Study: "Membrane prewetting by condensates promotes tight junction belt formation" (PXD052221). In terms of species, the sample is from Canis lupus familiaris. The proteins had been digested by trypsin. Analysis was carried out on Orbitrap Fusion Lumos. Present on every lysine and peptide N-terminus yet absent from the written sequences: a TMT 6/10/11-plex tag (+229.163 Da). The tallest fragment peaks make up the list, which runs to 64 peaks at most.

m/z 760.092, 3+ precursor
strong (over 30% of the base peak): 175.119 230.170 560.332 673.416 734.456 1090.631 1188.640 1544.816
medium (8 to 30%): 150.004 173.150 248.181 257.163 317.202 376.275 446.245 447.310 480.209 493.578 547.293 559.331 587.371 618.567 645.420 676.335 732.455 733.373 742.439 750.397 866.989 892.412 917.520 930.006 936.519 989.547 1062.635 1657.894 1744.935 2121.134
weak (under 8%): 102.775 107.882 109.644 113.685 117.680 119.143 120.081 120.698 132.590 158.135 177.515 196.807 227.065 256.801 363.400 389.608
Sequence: SETWKPNQDLSLFVR (99%)
Modified residues: only the fixed ones; Elemental formula: C98[13C]8H166N24[15N]2O29; Theoretical neutral mass: 2277.2523 Da; Explained intensity: 50%; Cleavages seen: 9 of 14; Order taken from the database: P6-D9, L12-V14
Fragment ions: 120.081 (F immonium), 175.119 (y1), 230.170 (tag ion), 257.163 (y2-NH3), 317.202 (b1), 446.245 (b2), 547.293 (b3), 733.373 (b4), 734.456 (y6), 1062.635 (a5), 1090.631 (b5), 1188.640 (y10), 1544.816 (b9), 1657.894 (b10), 1744.935 (b11)